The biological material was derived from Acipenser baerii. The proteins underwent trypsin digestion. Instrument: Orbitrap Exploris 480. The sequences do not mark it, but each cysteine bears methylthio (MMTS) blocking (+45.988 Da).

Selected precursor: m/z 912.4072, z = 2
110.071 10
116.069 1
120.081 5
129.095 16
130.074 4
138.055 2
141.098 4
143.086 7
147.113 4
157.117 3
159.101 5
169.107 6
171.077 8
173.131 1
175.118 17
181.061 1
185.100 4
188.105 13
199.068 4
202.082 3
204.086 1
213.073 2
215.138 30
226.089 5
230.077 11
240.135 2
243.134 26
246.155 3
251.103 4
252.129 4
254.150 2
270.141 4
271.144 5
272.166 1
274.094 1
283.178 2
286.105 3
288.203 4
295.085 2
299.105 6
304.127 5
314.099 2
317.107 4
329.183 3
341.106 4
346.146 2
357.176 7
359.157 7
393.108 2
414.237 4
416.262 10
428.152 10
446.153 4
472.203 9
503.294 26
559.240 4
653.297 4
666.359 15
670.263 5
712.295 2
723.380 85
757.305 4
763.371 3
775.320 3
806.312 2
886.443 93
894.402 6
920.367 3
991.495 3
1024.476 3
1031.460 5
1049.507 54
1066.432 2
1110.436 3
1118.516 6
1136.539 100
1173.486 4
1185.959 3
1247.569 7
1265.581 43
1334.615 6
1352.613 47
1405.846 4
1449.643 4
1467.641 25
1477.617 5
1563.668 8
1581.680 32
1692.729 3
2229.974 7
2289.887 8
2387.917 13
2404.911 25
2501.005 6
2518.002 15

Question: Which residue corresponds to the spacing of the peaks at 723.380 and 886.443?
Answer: Gap 163.063: tyrosine (Y), residue mass 163.063.

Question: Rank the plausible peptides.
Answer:
* LENDSESYYGYSGALR - 99%

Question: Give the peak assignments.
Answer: 175.118 (y1); 288.203 (y2); 416.262 (y4); 503.294 (y5); 666.359 (y6); 723.380 (y7); 886.443 (y8); 1049.507 (y9); 1136.539 (y10); 1265.581 (y11); 1352.613 (y12); 1467.641 (y13); 1581.680 (y14); 243.134 (b2); 357.176 (b3); 472.203 (b4); 559.240 (b5); 1247.569 (y11-H2O); 1563.668 (y14-H2O); 1692.729 (y15-H2O); 670.263 (b6-H2O); 757.305 (b7-H2O); 920.367 (b8-H2O); 215.138 (a2); 329.183 (a3); 202.082 (internal ND-CO); 230.077 (internal ND); 251.103 (internal SY); 317.107 (internal NDS); 446.153 (internal ENDS)